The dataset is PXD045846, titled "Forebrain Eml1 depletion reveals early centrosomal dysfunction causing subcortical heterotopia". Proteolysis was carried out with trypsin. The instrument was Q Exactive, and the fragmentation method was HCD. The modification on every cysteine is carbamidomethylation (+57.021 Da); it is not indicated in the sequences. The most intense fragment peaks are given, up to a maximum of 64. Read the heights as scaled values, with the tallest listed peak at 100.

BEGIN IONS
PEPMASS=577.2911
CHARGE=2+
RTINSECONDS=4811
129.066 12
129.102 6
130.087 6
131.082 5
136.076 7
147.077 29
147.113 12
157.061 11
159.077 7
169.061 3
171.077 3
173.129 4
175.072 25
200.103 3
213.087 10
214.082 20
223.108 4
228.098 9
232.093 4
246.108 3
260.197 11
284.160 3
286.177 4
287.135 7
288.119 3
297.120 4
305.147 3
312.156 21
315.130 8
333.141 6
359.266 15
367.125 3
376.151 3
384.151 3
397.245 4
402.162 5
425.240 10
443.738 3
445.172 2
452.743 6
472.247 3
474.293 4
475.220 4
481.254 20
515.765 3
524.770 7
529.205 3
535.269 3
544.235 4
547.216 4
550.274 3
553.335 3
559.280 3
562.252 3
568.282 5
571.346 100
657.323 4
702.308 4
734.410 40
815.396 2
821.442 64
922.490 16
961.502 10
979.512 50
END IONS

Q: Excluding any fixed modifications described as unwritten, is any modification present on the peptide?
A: No, none to report.

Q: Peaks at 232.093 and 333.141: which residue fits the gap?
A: The residue matching the gap of 101.048 is threonine (T), residue mass 101.048.

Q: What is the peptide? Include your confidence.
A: SSGTSYPDVLK [99%]

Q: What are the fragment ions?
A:
* 129.102 = y1-H2O
* 130.087 = y1-NH3
* 131.082 = internal GT-CO
* 136.076 = Imm-Y
* 147.077 = a2
* 147.113 = y1
* 157.061 = b2-H2O
* 159.077 = internal GT
* 175.072 = b2
* 213.087 = internal PD
* 214.082 = b3-H2O
* 228.098 = internal SGT-H2O
* 232.093 = b3
* 246.108 = internal SGT
* 260.197 = y2
* 286.177 = y5 2+
* 305.147 = a4
* 312.156 = internal PDV
* 315.130 = b4-H2O
* 333.141 = b4
* 359.266 = y3
* 376.151 = internal YPD
* 402.162 = b5-H2O
* 425.240 = internal PDVL
* 452.743 = y8-H2O 2+
* 474.293 = y4
* 475.220 = internal YPDV
* 481.254 = y9-H2O 2+
* 524.770 = y10-H2O 2+
* 553.335 = y5-H2O
* 568.282 = prec-H2O 2+
* 571.346 = y5
* 734.410 = y6
* 821.442 = y7
* 922.490 = y8
* 961.502 = y9-H2O
* 979.512 = y9

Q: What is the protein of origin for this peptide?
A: Serine protease 1 (PRSS1, P00760, Bos taurus), residues 149 to 159.

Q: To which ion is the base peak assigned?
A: m/z 571.346 is y5: the last 5 residues (PDVLK), charge 1+.